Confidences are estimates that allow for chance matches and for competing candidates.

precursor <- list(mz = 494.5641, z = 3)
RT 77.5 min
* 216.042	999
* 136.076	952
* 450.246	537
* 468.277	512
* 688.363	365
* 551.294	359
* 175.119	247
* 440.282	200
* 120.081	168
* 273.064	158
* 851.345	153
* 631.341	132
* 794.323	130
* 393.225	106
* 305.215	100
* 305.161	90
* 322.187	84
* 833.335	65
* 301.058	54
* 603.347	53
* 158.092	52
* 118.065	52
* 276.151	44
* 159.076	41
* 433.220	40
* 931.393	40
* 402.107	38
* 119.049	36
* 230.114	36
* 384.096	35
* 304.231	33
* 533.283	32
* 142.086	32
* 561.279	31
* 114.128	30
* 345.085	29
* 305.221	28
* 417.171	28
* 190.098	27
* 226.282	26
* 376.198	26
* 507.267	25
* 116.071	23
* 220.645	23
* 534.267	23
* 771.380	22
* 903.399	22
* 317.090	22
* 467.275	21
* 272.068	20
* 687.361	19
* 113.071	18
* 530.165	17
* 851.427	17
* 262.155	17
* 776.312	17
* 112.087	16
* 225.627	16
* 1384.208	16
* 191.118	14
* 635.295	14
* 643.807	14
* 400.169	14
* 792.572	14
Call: (+304.21)-YYGY(+79.97)TGAFR [near certain]
Mods: a TMTpro tag on the N-terminus and phosphorylation on Y4
Precursor mass error: -0.5 ppm
Share of listed intensity explained: 91%
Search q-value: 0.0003
Measured neutral mass: 1480.670 Da
Residues whose order the peaks leave open: none
Annotated peaks: 216.04 is immonium Y(ph); 136.08 is immonium Y; 450.25 is y4+; 468.28 is b1+; 688.36 is b3+; 551.29 is y5+; 175.12 is y1+; 440.28 is a1+; 120.08 is immonium F; 273.06 is int. GY(+79.97)-CO; 851.35 is y7+; 631.34 is b2+; 794.32 is y6+; 393.23 is y3+; 305.22 is whole tag; 305.16 is y2-NH3+; 322.19 is y2+; 833.34 is y7-H2O+; 301.06 is int. GY(+79.97); 603.35 is a2+; 158.09 is y1-NH3+; 276.15 is y5++; 159.08 is int. TG; 433.22 is y4-NH3+; 931.39 is b4+; 402.11 is int. GY(+79.97)T; 230.11 is int. TGA; 384.10 is int. GY(+79.97)T-H2O; 533.28 is y5-H2O+; 345.09 is int. Y(+79.97)T; 417.17 is y7-H2O++; 376.20 is y3-NH3+; 534.27 is y5-NH3+; 903.40 is a4+; 317.09 is int. Y(+79.97)T-CO; 776.31 is y6-H2O+; 112.09 is immonium R-NH3; 225.63 is y4++

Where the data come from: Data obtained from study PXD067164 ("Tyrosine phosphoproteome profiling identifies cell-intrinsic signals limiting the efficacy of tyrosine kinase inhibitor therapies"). This one is from Homo sapiens. Urea lysis, reduction/alkylation, trypsin digestion, C18 desalting, TMTpro labelling and pooling, anti-phosphotyrosine (4G10, PT-66) immunoprecipitation plus Fe-NTA enrichment; 140-min C18 nanoLC gradient, DDA on Orbitrap Exploris 480. Experimental condition: material: cultured cancer cells; medium: RPMI-1640 with 10% FBS; extract: phosphotyrosine peptide immunoprecipitation then Fe-NTA enrichment. Digestion: trypsin. Instrument and fragmentation method: Orbitrap Exploris 480, HCD.